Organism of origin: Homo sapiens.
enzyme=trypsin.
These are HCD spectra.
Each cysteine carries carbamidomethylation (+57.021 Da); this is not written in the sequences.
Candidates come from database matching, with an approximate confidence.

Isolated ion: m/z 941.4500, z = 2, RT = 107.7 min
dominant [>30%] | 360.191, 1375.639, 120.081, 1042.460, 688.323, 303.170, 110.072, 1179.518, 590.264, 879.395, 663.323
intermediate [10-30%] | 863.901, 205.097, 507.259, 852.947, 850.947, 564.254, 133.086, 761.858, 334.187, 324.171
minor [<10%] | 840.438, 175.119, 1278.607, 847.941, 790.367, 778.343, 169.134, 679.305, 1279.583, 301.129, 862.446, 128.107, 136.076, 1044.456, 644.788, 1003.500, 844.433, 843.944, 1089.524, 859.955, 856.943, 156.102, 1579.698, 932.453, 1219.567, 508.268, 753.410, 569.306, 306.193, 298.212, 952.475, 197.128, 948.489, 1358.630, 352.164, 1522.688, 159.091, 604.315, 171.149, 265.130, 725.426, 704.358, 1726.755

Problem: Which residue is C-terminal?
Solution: Arginine [R].

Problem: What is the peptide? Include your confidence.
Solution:
- [+42.0106]-IFGFPVHYTDVSNMGR, probability 99%

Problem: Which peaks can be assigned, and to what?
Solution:
- 110.072: imm(H)
- 120.081: imm(F)
- 128.107: a1
- 136.076: imm(Y)
- 156.102: b1
- 169.134: internal-PV-CO
- 175.119: y1
- 197.128: internal-PV
- 205.097: internal-FG
- 301.129: internal-HY
- 303.170: b2
- 334.187: internal-PVH
- 352.164: internal-FGF
- 360.191: b3
- 507.259: b4
- 564.254: y5
- 590.264: y10²⁺
- 604.315: b5
- 663.323: y6
- 688.323: y12²⁺
- 761.858: y13²⁺
- 778.343: y7
- 790.367: y14²⁺
- 840.438: b7
- 863.901: y15²⁺
- 879.395: y8
- 932.453: precursor-H2O²⁺
- 1003.500: b8
- 1042.460: y9
- 1179.518: y10
- 1219.567: b10
- 1375.639: y12

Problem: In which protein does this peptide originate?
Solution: DNA (cytosine-5)-methyltransferase 3B (DNMT3B, Q9UBC3), residues 808 to 823.

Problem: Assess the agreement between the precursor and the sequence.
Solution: The theoretical m/z is 941.4513, which gives an error of -1.3 ppm.

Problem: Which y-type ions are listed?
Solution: y1, y5, y6, y7, y8, y9, y10, y12, y13, y14 and y15.